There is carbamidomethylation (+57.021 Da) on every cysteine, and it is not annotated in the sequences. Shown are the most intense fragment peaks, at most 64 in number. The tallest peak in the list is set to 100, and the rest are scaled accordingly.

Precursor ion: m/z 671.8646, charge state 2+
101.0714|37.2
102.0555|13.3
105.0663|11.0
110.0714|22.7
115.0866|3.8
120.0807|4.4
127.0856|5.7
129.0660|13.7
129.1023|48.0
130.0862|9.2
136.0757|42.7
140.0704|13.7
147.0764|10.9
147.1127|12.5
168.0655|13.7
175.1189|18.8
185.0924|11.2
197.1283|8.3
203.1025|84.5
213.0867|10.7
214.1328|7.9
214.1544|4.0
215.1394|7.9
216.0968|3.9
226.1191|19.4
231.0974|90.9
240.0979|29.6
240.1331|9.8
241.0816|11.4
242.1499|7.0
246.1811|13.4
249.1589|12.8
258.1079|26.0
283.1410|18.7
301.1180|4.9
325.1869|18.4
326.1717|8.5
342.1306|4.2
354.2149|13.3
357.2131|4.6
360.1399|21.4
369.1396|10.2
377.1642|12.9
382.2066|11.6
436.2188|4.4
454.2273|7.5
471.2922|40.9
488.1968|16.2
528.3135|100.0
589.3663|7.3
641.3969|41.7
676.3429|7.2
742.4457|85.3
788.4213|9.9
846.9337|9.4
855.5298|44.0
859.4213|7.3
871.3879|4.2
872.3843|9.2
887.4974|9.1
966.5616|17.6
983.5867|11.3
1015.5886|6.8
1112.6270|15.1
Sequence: TEEQITLGPQVK [very high, 99%]
Molecular formula: C58H99N15O21; Theoretical neutral mass: 1341.7140 Da; Error: +0.5 ppm; Matched intensity: 71%; Bonds covered: 9 of 11; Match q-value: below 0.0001; Source protein: 40S ribosomal protein S14 (DPMN_035459, A0A9D4MAL8); Measured neutral mass: 1341.715 Da
Annotated peaks: {"147.11": "y1+ +K", "246.18": "y2+ +V", "471.29": "y4+ +PQ", "528.31": "y5+ +G", "641.40": "y6+ +L", "742.45": "y7+ +T", "855.53": "y8+ +I", "983.59": "y9+ +Q", "1112.63": "y10+ +E", "231.10": "b2+ +TE", "360.14": "b3+ +E", "488.20": "b4+ +Q", "129.10": "y1-H2O+", "130.09": "y1-NH3+", "357.21": "y3-NH3+", "966.56": "y9-NH3+", "213.09": "b2-H2O+", "342.13": "b3-H2O+", "203.10": "a2+", "197.13": "internal IT-H2O", "214.15": "internal QI-CO", "215.14": "internal IT", "226.12": "internal PQ", "240.10": "internal EQ-H2O", "242.15": "internal QI", "258.11": "internal EQ", "283.14": "internal GPQ", "325.19": "internal PQV", "382.21": "internal GPQV", "101.07": "Q immonium", "102.06": "E immonium"}

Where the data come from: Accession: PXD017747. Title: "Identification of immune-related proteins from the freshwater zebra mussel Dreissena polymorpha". The sample comes from Dreissena polymorpha. Protease: trypsin. Instrument: Q Exactive HF.